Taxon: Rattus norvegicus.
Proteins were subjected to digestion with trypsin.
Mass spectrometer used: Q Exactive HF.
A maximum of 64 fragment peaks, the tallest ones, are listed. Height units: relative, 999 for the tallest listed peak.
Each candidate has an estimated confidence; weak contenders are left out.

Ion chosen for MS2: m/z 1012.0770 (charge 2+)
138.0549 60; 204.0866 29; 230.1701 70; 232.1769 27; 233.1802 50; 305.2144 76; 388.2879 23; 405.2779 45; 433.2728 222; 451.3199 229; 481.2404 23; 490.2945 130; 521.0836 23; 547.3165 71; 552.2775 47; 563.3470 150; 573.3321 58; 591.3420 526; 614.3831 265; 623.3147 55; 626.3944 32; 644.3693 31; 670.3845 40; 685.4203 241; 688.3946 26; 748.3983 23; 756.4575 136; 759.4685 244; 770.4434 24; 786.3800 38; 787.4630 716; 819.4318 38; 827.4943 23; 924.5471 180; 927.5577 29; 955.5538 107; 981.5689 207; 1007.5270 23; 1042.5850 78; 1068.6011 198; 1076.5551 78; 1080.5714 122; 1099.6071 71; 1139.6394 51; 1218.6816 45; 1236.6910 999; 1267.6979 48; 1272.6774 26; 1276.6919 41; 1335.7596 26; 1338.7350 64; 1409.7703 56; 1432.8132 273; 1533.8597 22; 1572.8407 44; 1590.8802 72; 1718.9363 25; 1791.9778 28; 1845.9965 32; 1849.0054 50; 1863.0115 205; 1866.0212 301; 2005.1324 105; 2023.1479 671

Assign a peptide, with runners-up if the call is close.
(+304.21)-QGTPVPASGPAAAYK(+304.21)
ID confidence: confident, 99%

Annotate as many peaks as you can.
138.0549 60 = n/a; 204.0866 29 = n/a; 230.1701 70 = n/a; 232.1769 27 = n/a; 233.1802 50 = n/a; 305.2144 76 = cleaved tag; 388.2879 23 = n/a; 405.2779 45 = a(1); 433.2728 222 = b(1); 451.3199 229 = y(1); 481.2404 23 = internal-PASGPA; 490.2945 130 = b(2); 521.0836 23 = n/a; 547.3165 71 = n/a; 552.2775 47 = n/a; 563.3470 150 = a(3); 573.3321 58 = b(3)-H2O; 591.3420 526 = b(3); 614.3831 265 = y(2); 623.3147 55 = n/a; 626.3944 32 = n/a; 644.3693 31 = n/a; 670.3845 40 = b(4)-H2O; 685.4203 241 = y(3); 688.3946 26 = b(4); 748.3983 23 = n/a; 756.4575 136 = y(4); 759.4685 244 = a(5); 770.4434 24 = b(5)-NH3; 786.3800 38 = n/a; 787.4630 716 = b(5); 819.4318 38 = n/a; 827.4943 23 = y(5); 924.5471 180 = y(6); 927.5577 29 = a(7); 955.5538 107 = b(7); 981.5689 207 = y(7); 1007.5270 23 = n/a; 1042.5850 78 = b(8); 1068.6011 198 = y(8); 1076.5551 78 = n/a; 1080.5714 122 = n/a; 1099.6071 71 = b(9); 1139.6394 51 = y(9); 1218.6816 45 = y(10)-H2O; 1236.6910 999 = y(10); 1267.6979 48 = b(11); 1272.6774 26 = n/a; 1276.6919 41 = n/a; 1335.7596 26 = y(11); 1338.7350 64 = b(12); 1409.7703 56 = b(13); 1432.8132 273 = y(12); 1533.8597 22 = y(13); 1572.8407 44 = b(14); 1590.8802 72 = y(14); 1718.9363 25 = n/a; 1791.9778 28 = n/a; 1845.9965 32 = n/a; 1849.0054 50 = n/a; 1863.0115 205 = n/a; 1866.0212 301 = n/a; 2005.1324 105 = n/a; 2023.1479 671 = precursor

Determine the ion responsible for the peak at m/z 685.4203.
The m/z 685.4203 peak is y(3), meaning the last 3 residues (AYK), charge 1+.

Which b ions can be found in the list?
b1, b2, b3, b4, b5, b7, b8, b9, b11, b12, b13 and b14.